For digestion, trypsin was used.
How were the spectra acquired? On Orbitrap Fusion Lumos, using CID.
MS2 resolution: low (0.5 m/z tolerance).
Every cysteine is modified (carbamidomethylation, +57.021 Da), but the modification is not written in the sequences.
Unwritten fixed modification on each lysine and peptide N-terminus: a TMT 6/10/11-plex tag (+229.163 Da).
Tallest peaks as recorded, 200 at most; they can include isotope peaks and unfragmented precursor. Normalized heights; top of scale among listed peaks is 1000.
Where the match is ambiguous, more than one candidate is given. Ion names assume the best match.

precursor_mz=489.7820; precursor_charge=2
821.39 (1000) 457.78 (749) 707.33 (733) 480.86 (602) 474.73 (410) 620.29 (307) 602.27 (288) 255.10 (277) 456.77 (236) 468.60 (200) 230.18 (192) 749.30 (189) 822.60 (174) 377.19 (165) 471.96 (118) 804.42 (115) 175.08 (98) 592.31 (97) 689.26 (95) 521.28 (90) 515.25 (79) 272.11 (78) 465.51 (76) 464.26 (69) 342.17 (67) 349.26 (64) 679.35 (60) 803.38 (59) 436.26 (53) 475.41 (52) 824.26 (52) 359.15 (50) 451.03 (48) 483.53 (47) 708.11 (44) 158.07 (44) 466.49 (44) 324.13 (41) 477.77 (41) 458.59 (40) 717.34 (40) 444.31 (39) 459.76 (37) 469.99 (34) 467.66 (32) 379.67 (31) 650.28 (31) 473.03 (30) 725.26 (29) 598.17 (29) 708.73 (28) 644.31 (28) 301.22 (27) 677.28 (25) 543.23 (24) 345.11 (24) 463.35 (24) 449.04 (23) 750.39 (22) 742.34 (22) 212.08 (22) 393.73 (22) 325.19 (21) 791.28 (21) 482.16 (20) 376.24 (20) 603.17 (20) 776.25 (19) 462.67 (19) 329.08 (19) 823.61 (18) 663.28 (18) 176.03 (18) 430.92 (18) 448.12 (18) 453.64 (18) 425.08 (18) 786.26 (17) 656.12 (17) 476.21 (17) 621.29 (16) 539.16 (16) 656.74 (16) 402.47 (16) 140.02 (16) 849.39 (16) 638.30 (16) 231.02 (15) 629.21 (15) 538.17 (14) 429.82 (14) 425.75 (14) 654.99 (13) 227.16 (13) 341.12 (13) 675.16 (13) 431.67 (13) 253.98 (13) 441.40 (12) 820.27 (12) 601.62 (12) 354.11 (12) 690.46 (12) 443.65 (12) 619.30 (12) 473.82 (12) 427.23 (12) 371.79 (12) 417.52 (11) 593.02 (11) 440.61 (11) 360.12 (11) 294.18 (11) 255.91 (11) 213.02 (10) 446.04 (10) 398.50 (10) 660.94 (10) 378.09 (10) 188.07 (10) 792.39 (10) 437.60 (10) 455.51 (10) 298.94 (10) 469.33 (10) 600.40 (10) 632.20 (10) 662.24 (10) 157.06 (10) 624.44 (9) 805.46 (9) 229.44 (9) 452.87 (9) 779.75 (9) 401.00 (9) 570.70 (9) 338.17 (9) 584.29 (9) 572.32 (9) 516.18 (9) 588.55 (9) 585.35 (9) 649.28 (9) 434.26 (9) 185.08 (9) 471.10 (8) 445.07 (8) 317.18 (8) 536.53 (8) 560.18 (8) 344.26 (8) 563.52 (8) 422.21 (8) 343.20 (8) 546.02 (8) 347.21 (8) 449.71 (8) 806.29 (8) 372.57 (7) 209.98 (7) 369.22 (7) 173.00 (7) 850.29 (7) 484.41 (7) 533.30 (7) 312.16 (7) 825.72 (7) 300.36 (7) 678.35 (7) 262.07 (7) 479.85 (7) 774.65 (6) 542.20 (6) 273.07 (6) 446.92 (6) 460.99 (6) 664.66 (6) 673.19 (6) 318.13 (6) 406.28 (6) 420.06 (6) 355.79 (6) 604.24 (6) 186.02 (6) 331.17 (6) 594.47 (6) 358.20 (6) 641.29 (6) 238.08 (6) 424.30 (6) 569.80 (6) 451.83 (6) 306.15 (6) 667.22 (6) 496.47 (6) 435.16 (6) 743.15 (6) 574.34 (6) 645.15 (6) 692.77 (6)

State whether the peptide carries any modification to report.
Negative.

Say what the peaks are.
175.08 [y1 +R] | 272.11 [y2 +P] | 359.15 [y3 +S] | 515.25 [y5 +GV] | 464.26 [b2 +YA] | 521.28 [b3 +G] | 620.29 [b4 +V] | 707.33 [b5 +S] | 804.42 [b6 +P] | 158.07 [y1-NH3] | 255.10 [y2-NH3] | 342.17 [y3-NH3] | 602.27 [b4-H2O] | 689.26 [b5-H2O] | 436.26 [a2] | 592.31 [a4] | 679.35 [a5] | 480.86 [prec-H2O^2+] | 360.12 [y3 M+1] | 516.18 [y5 M+1] | 603.17 [b4-H2O M+1] | 621.29 [b4 M+1] | 805.46 [b6 M+1]

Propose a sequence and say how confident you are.
YAGVSPR
ID confidence: 0.98
Lower-ranked matches: none close

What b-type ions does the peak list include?
b2, b3, b4, b5 and b6.

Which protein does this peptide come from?
A disintegrin and metalloproteinase with thrombospondin motifs 8 (ADAMTS8, Q9UP79), residues 614 to 620.

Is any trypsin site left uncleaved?
No site was missed.